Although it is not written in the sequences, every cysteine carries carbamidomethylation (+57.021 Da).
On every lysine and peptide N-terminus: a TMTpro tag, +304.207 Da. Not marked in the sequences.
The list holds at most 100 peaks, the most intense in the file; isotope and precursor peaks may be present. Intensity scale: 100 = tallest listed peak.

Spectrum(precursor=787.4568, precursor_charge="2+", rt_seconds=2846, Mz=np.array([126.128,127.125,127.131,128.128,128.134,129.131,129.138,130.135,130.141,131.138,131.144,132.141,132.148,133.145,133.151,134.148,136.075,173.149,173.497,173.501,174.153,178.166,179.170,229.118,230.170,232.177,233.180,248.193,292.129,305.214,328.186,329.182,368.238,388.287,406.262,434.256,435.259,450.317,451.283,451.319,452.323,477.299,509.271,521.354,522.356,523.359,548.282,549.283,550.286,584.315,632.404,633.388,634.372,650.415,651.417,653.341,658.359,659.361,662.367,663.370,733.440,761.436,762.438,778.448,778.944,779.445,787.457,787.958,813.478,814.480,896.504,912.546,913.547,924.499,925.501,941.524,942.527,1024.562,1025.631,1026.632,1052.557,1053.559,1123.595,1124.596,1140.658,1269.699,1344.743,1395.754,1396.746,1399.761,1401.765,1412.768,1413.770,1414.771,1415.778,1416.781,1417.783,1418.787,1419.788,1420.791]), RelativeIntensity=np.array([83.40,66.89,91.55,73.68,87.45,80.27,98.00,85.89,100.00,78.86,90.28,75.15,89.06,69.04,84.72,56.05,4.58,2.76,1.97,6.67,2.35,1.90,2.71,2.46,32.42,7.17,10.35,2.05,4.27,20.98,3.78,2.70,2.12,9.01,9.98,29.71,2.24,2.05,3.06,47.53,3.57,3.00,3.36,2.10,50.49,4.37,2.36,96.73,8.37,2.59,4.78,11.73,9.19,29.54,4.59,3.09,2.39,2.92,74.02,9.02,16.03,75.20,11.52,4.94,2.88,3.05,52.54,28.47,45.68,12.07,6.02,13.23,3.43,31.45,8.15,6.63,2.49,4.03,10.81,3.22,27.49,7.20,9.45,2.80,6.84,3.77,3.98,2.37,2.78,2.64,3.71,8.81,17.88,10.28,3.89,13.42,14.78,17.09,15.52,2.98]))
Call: EDLVYQAK (very high, 99%)
Elemental formula: C59[13C]14H118N12[15N]4O21; Calculated mass: 1572.9009 Da; Species: Rattus norvegicus; Order not fixed by the main ion series: none
Interpreted peaks: tag reporter at 126.128, tag reporter at 127.125, tag reporter at 127.131, tag reporter at 128.128, tag reporter at 128.134, tag reporter at 129.131, tag reporter at 129.138, tag reporter at 130.135, tag reporter at 130.141, tag reporter at 131.138, tag reporter at 131.144, tag reporter at 132.141, tag reporter at 132.148, tag reporter at 133.145, tag reporter at 133.151, tag reporter at 134.148, Imm-Y at 136.075, internal DL at 229.118, internal YQ at 292.129, cleaved tag at 305.214, internal DLV at 328.186, a1 at 406.262, b1 at 434.256, b1 M+1 at 435.259, y1 at 451.319, y1 M+1 at 452.323, y2 at 522.356, y2 M+1 at 523.359, b2 at 549.283, b2 M+1 at 550.286, y3-H2O at 632.404, y3-NH3 at 633.388, a3 at 634.372, y3 at 650.415, y3 M+1 at 651.417, b3 at 662.367, b3 M+1 at 663.370, a4 at 733.440, b4 at 761.436, b4 M+1 at 762.438, precursor-H2O^2+ at 778.448, precursor-H2O^2+ M+1 at 778.944, precursor-H2O^2+ M+2 at 779.445, precursor^2+ at 787.457, precursor^2+ M+1 at 787.958, y4 at 813.478, y4 M+1 at 814.480, a5 at 896.504, y5 at 912.546, y5 M+1 at 913.547, b5 at 924.499, b5 M+1 at 925.501, a6 at 1024.562, y6 at 1025.631, y6 M+1 at 1026.632, b6 at 1052.557, b6 M+1 at 1053.559, b7 at 1123.595, b7 M+1 at 1124.596, y7 at 1140.658

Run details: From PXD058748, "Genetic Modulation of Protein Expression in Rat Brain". Sample source (organism): Rattus norvegicus. Experimental condition: material: whole brain. The digest was prepared with trypsin. The fragmentation method was HCD, and the measurements were made on Orbitrap Fusion.